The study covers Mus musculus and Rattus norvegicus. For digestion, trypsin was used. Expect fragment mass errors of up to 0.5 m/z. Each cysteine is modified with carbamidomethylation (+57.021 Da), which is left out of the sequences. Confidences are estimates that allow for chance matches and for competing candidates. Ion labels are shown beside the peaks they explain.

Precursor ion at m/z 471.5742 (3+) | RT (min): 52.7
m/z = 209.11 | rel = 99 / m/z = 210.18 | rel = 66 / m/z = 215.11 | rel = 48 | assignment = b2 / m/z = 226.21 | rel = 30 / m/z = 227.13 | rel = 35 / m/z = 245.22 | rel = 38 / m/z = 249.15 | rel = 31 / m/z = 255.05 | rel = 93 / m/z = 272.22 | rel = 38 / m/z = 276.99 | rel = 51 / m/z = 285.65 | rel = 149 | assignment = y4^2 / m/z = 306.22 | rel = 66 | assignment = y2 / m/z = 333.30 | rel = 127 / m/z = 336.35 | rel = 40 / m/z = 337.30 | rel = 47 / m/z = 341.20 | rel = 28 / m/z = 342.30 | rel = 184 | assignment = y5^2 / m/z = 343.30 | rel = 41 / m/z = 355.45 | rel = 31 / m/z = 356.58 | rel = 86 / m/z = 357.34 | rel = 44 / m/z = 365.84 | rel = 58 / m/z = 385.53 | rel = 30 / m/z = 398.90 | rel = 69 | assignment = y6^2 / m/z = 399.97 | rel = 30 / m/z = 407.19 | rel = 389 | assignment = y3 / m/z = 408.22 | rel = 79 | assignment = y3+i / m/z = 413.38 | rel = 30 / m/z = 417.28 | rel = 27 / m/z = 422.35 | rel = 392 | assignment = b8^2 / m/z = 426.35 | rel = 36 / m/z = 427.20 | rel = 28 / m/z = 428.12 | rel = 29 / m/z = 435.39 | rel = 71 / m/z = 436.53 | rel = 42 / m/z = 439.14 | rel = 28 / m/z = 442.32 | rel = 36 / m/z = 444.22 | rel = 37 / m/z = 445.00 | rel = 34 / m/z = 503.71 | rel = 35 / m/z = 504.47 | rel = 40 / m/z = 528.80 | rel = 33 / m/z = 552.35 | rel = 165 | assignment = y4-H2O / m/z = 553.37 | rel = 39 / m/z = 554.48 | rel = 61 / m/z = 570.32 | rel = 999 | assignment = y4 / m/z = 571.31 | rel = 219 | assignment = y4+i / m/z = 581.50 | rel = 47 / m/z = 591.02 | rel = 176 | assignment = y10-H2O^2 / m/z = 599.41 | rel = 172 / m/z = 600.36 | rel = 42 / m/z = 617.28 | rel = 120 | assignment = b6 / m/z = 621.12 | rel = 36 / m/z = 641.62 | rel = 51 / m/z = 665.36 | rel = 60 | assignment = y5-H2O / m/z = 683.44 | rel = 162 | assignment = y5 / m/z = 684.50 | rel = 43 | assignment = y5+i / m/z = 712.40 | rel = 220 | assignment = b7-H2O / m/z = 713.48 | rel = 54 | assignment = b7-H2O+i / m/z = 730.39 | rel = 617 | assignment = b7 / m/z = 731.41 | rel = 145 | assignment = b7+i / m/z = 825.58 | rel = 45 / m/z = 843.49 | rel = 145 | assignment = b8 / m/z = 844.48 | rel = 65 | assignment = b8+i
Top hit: ITEDGTLLYTMR (very strong)
PTMs: none
Chemical formula: C61H101N15O21S
Calculated mass: 1411.7017 Da
Precursor mass error: -0.7 ppm
Matched intensity: 69%
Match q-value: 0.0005
Protein's organism: Mus musculus
Observed mass: 1411.701 Da
Residues whose order the peaks leave open: I1-T2, E3-T6, M11-R12